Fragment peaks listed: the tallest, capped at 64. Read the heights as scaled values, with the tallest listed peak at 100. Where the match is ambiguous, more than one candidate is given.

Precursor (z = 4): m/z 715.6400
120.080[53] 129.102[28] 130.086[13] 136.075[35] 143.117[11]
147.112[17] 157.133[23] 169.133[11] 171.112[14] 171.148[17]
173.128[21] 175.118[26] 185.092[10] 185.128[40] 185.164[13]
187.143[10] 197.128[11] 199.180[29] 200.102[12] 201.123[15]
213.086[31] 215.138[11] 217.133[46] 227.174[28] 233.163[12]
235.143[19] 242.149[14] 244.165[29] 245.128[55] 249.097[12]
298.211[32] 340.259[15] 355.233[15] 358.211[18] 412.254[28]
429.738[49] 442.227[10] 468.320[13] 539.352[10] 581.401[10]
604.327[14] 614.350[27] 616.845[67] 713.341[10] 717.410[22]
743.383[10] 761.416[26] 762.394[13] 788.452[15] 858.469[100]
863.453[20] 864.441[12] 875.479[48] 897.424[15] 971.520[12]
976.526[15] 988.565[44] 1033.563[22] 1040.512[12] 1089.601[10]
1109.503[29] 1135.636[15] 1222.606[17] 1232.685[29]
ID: LALLGLAQPSEKPSSPSPDLPFTTPAPK
Match probability: 0.90
Runners-up: -
Error: -4.2 ppm
Bonds covered: 10 of 27
Protein: Cyanocobalamin reductase / alkylcobalamin dealkylase (MMACHC, Q9Y4U1)
Organism: Homo sapiens
Observed mass: 2858.531 Da
Residues the ladder does not order: L1-A2, L4-G5, A7-L20, P25-A26
Fragment matches:
ion	m/z
immonium F	120.08
y1-H2O	129.10
y1-NH3	130.09
y1	147.11
a2	157.13
b2	185.13
internal-GLA	242.15
y2	244.17
b3	298.21
internal-ALLG	355.23
internal-LPF	358.21
y4	412.25
y8²⁺	429.74
internal-PSEK	442.23
b5	468.32
b6	581.40
y6	614.35
y7	761.42
y15-H2O²⁺	762.39
y8	858.47

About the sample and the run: The specimen is from Homo sapiens. Experimental condition: run type: fraction series; strain: HEK293; material: cells; dose: 1 mg peptide; fraction: 03. Cleavage enzyme: trypsin. The technique used to fragment the peptides was HCD.